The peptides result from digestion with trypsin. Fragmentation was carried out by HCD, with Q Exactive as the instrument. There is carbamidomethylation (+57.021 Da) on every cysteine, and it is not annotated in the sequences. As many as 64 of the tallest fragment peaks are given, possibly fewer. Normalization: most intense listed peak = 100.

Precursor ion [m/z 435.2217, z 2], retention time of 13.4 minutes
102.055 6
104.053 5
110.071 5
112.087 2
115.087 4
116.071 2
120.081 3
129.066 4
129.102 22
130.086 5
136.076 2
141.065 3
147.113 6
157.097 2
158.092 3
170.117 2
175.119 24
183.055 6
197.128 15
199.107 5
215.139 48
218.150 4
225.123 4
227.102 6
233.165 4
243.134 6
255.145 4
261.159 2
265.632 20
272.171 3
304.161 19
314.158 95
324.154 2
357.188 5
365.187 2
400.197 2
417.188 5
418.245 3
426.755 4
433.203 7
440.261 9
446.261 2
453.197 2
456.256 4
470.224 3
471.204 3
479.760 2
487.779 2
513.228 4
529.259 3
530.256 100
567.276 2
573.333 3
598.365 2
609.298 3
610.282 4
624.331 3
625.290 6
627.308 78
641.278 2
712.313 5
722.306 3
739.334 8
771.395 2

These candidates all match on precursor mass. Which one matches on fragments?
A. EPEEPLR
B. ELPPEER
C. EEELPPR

Chosen: B (ELPPEER). Matched fragment ions of the b and y series: 2 for A, 8 for B and 2 for C.

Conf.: confident
Peak identities: a1 102.055, R-NH3 immonium 112.087, y1-NH3 158.092, y1 175.119, internal-PE-CO 199.107, a2 215.139, b2-H2O 225.123, internal-PE 227.102, b2 243.134, y4++ 265.632, y2 304.161, y5++ 314.158, internal-PPE 324.154, y3 433.203, internal-PPEE 453.197, y4-NH3 513.228, y4 530.256, y5-H2O 609.298, y5-NH3 610.282, y5 627.308